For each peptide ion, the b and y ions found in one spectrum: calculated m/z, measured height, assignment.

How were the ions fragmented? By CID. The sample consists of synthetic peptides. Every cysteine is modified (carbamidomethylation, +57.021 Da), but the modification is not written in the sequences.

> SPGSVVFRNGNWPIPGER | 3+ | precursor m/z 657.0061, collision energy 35
229.622 10 <y4++>, 242.114 30 <b3>, 329.146 50 <b4>, 334.690 60 <y6++>, 415.730 10 <b8++>,
428.214 130 <b5>, 458.236 290 <y4>, 472.751 20 <b9++>, 484.751 30 <y8++>, 501.262 30 <b10++>,
513.262 20 <y9++>, 527.282 190 <b6>, 558.283 100 <b11++>, 570.283 40 <y10++>, 571.320 80 <y5>,
648.334 190 <y11++>, 651.323 10 <b12++>, 668.373 679 <y6>, 674.351 30 <b7>, 699.849 40 <b13++>,
721.868 400 <y12++>, 756.391 120 <b14++>, 771.402 999 <y13++>, 804.918 20 <b15++>, 820.936 420 <y14++>,
830.452 40 <b8>, 833.428 20 <b16++>, 854.452 70 <y7>, 864.452 150 <y15++>, 892.963 450 <y16++>,
897.950 30 <b17++>, 941.490 30 <y17++>, 944.495 20 <b9>, 968.495 20 <y8>, 1001.516 20 <b10>,
1115.559 70 <b11>, 1139.559 20 <y10>, 1301.639 50 <b12>

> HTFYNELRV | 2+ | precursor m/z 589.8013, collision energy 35
239.114 380 <b2>, 274.187 30 <y2>, 386.182 30 <b3>, 387.271 569 <y3>, 516.314 50 <y4>,
521.272 40 <y8++>, 531.262 500 <b8++>, 549.246 50 <b4>, 630.357 120 <y5>, 663.289 20 <b5>,
792.331 240 <b6>, 793.420 350 <y6>, 905.415 30 <b7>, 940.489 999 <y7>, 1041.536 390 <y8>

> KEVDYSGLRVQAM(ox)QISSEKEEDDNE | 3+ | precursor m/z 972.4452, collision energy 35
357.213 42 <b3>, 377.130 21 <y3>, 472.240 276 <b4>, 492.157 21 <y4>, 524.775 64 <b9++>,
574.309 64 <b10++>, 635.304 64 <b5>, 638.338 128 <b11++>, 673.857 64 <b12++>, 722.336 64 <b6>,
747.375 149 <b13++>, 750.242 64 <y6>, 779.357 85 <b7>, 785.315 42 <y13++>, 811.404 234 <b14++>,
820.833 42 <y14++>, 867.946 808 <b15++>, 878.337 191 <y7>, 884.863 42 <y15++>, 892.441 64 <b8>,
911.462 298 <b16++>, 934.397 42 <y16++>, 954.978 319 <b17++>, 1007.380 42 <y8>, 1012.447 106 <y17++>,
1019.499 361 <b18++>, 1048.542 42 <b9>, 1083.547 234 <b19++>, 1094.412 128 <y9>, 1097.500 149 <y19++>,
1141.016 170 <y20++>, 1147.611 149 <b10>, 1181.444 531 <y10>, 1212.589 213 <b21++>, 1222.548 999 <y21++>,
1270.103 340 <b22++>, 1275.669 42 <b11>, 1280.061 404 <y22++>, 1294.528 128 <y11>, 1327.616 319 <b23++>,
1329.595 617 <y23++>, 1346.706 42 <b12>, 1394.117 701 <y24++>, 1422.587 42 <y12>, 1569.622 21 <y13>

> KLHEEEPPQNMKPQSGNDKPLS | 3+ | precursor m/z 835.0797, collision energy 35
242.186 10 <b2>, 316.187 170 <y3>, 379.245 90 <b3>, 409.206 10 <y8++>, 444.282 110 <y4>,
473.235 20 <y9++>, 480.743 20 <b8++>, 508.288 40 <b4>, 521.762 80 <y10++>, 544.772 60 <b9++>,
559.309 50 <y5>, 585.809 70 <y11++>, 601.794 140 <b10++>, 637.330 90 <b5>, 651.330 110 <y12++>,
667.314 320 <b11++>, 673.352 20 <y6>, 708.351 60 <y13++>, 730.373 160 <y7>, 731.361 220 <b12++>,
766.373 649 <b6>, 772.380 60 <y14++>, 779.888 50 <b13++>, 817.405 579 <y8>, 820.907 90 <y15++>,
843.917 40 <b14++>, 863.426 50 <b7>, 869.433 370 <y16++>, 887.433 30 <b15++>, 915.944 60 <b16++>,
933.954 70 <y17++>, 945.464 30 <y9>, 960.479 40 <b8>, 972.965 140 <b17++>, 998.476 100 <y18++>,
1030.479 569 <b18++>, 1042.516 679 <y10>, 1062.997 130 <y19++>, 1088.537 120 <b9>, 1094.526 999 <b19++>,
1131.526 180 <y20++>, 1143.053 20 <b20++>, 1170.611 60 <y11>, 1188.068 80 <y21++>, 1199.595 20 <b21++>,
1202.580 90 <b10>, 1301.652 30 <y12>, 1333.620 120 <b11>, 1415.695 20 <y13>, 1461.715 70 <b12>,
1686.827 10 <b14>

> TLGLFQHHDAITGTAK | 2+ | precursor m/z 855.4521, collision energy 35
272.160 60 <b3>, 319.198 30 <y3>, 376.219 90 <y4>, 385.245 40 <b4>, 457.241 20 <y9++>,
467.748 10 <b8++>, 477.267 310 <y5>, 525.262 10 <b9++>, 525.770 80 <y10++>, 532.313 30 <b5>,
560.780 110 <b10++>, 589.799 40 <y11++>, 590.351 130 <y6>, 617.322 150 <b11++>, 660.372 60 <b6>,
661.388 480 <y7>, 663.333 370 <y12++>, 667.846 80 <b12++>, 696.357 120 <b13++>, 719.875 180 <y13++>,
746.881 220 <b14++>, 748.386 819 <y14++>, 776.415 440 <y8>, 782.399 230 <b15++>, 797.430 370 <b7>,
804.928 110 <y15++>, 913.474 929 <y9>, 934.489 270 <b8>, 1049.516 470 <b9>, 1050.533 999 <y10>,
1120.553 240 <b10>, 1178.591 270 <y11>, 1233.637 629 <b11>, 1325.660 280 <y12>, 1334.685 70 <b12>,
1391.707 50 <b13>, 1438.744 10 <y13>, 1492.754 50 <b14>, 1495.765 70 <y14>, 1563.791 50 <b15>

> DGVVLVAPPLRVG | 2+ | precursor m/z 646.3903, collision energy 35
272.124 30 <b3>, 331.209 30 <y3>, 371.193 70 <b4>, 484.277 190 <b5>, 510.832 50 <y10++>,
541.346 30 <y5>, 559.340 140 <b11++>, 583.345 390 <b6>, 588.877 20 <y12++>, 608.874 270 <b12++>,
638.398 999 <y6>, 654.382 220 <b7>, 709.436 529 <y7>, 751.435 20 <b8>, 808.504 220 <y8>,
921.588 110 <y9>, 961.572 30 <b10>, 1020.656 20 <y10>, 1117.673 30 <b11>

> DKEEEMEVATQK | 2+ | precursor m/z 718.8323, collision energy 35
244.129 176 <b2>, 275.171 88 <y2>, 338.187 88 <y6++>, 373.172 264 <b3>, 376.219 353 <y3>,
381.652 59 <b6++>, 403.707 59 <y7++>, 446.174 59 <b7++>, 447.256 382 <y4>, 468.229 88 <y8++>,
495.708 59 <b8++>, 502.214 206 <b4>, 531.226 88 <b9++>, 532.750 264 <y9++>, 546.325 353 <y5>,
581.750 118 <b10++>, 597.271 88 <y10++>, 631.257 235 <b5>, 645.780 118 <b11++>, 661.319 999 <y11++>,
675.367 735 <y6>, 762.297 206 <b6>, 806.408 676 <y7>, 891.340 264 <b7>, 935.450 676 <y8>,
990.408 470 <b8>, 1061.446 323 <b9>, 1064.493 881 <y9>, 1162.493 176 <b10>, 1193.535 970 <y10>,
1290.552 206 <b11>

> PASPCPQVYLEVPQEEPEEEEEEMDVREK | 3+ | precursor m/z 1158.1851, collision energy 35
513.213 56 <b5>, 518.242 42 <y8++>, 531.325 183 <y4>, 582.764 84 <y9++>, 646.352 56 <y5>,
647.285 42 <y10++>, 711.806 70 <y11++>, 738.324 42 <b7>, 777.392 70 <y6>, 824.854 211 <y13++>,
837.392 169 <b8>, 889.375 84 <y14++>, 906.435 98 <y7>, 953.897 98 <y15++>, 1000.456 84 <b9>,
1017.926 56 <y16++>, 1035.478 155 <y8>, 1066.452 887 <y17++>, 1113.540 183 <b10>, 1115.986 310 <y18++>,
1164.520 14 <y9>, 1180.508 141 <y19++>, 1237.050 296 <y20++>, 1242.582 155 <b11>, 1293.563 56 <y10>,
1318.581 689 <y21++>, 1341.651 563 <b12>, 1368.116 70 <y22++>, 1422.605 42 <y11>, 1432.145 28 <y23++>,
1480.671 999 <y24++>, 1551.648 28 <y12>, 1560.687 127 <y25++>, 1609.213 704 <y26++>, 1648.701 197 <y13>,
1652.729 141 <y27++>, 1663.721 56 <b28++>, 1688.248 28 <y28++>, 1695.805 28 <b15>, 1777.743 28 <y14>,
1824.847 42 <b16>, 1906.786 28 <y15>

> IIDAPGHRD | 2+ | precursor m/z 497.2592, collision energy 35
227.175 170 <b2>, 290.146 40 <y2>, 291.143 160 <y5++>, 326.662 130 <y6++>, 342.202 360 <b3>,
352.690 10 <b7++>, 384.175 440 <y7++>, 413.239 270 <b4>, 427.205 30 <y3>, 430.741 300 <b8++>,
440.717 270 <y8++>, 484.226 80 <y4>, 510.292 20 <b5>, 567.314 10 <b6>, 581.279 999 <y5>,
652.316 360 <y6>, 704.373 40 <b7>, 767.343 939 <y7>, 860.474 40 <b8>, 880.427 30 <y8>

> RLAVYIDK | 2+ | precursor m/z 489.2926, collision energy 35
147.113 125 <y1>, 262.140 500 <y2>, 375.224 125 <y3>, 440.298 375 <b4>, 603.361 500 <b5>,
716.445 999 <b6>, 831.472 999 <b7>

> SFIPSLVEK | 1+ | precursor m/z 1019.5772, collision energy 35
348.192 10 <b3>, 375.224 40 <y3>, 488.308 40 <y4>, 532.277 20 <b5>, 575.340 20 <y5>,
645.361 60 <b6>, 672.393 999 <y6>, 744.429 110 <b7>, 785.477 110 <y7>, 873.472 70 <b8>

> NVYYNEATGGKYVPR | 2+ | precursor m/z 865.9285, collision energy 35
272.172 130 <y2>, 371.240 100 <y3>, 377.182 150 <b3>, 534.303 190 <y4>, 540.245 20 <b4>,
596.309 70 <y11++>, 654.288 10 <b5>, 662.398 60 <y5>, 677.841 270 <y12++>, 719.420 120 <y6>,
759.373 999 <y13++>, 776.441 340 <y7>, 778.873 20 <b14++>, 783.331 80 <b6>, 808.907 80 <y14++>,
854.368 30 <b7>, 877.489 290 <y8>, 948.526 370 <y9>, 955.416 30 <b8>, 1012.437 10 <b9>,
1069.458 20 <b10>, 1077.569 190 <y10>, 1191.612 380 <y11>, 1197.553 40 <b11>, 1354.675 260 <y12>,
1360.617 90 <b12>, 1459.685 230 <b13>, 1517.738 150 <y13>

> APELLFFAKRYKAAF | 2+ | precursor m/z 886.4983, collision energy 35
298.140 50 <b3>, 411.224 70 <b4>, 436.255 30 <y4>, 524.308 80 <b5>, 551.314 10 <y9++>,
587.343 30 <b10++>, 599.319 60 <y5>, 624.848 50 <y10++>, 668.874 50 <b11++>, 671.376 110 <b6>,
681.390 70 <y11++>, 732.922 999 <b12++>, 737.932 240 <y12++>, 755.420 290 <y6>, 768.440 450 <b13++>,
802.453 100 <y13++>, 803.959 979 <b14++>, 818.445 80 <b7>, 850.980 140 <y14++>, 889.482 40 <b8>,
954.552 290 <y8>, 1017.577 40 <b9>, 1101.620 380 <y9>, 1173.678 140 <b10>, 1248.689 450 <y10>,
1336.741 60 <b11>, 1361.773 130 <y11>, 1464.836 20 <b12>, 1474.857 30 <y12>, 1603.900 20 <y13>